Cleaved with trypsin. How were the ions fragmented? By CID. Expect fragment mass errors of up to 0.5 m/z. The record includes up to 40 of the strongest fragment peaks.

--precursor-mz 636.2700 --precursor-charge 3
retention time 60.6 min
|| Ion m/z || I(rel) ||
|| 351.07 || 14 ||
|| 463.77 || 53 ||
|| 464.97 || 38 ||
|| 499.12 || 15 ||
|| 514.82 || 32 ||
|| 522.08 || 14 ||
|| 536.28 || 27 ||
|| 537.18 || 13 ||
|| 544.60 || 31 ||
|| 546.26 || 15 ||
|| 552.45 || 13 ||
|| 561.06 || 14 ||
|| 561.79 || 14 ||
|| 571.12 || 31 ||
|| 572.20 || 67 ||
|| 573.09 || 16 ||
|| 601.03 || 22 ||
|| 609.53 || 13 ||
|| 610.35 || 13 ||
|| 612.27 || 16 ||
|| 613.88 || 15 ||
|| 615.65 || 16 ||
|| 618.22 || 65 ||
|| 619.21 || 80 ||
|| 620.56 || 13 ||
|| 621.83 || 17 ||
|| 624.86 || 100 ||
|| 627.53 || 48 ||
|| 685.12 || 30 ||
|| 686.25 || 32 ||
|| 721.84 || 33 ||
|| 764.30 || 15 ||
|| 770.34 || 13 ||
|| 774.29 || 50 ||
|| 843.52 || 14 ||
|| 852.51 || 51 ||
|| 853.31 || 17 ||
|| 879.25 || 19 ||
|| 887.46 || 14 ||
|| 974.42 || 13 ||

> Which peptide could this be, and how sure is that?
WGYDYTGNADNNANFGK (prob. 0.99)

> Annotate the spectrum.
572.20	b10++
852.51	b15++
721.84	b13++
514.82	b9++
686.25	b12++
685.12	b5
536.28	y5
879.25	y8
612.27	y12++
764.30	y7
522.08	b4
351.07	y3
561.06	y11++
537.18	y5 isotope

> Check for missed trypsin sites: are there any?
No site was missed.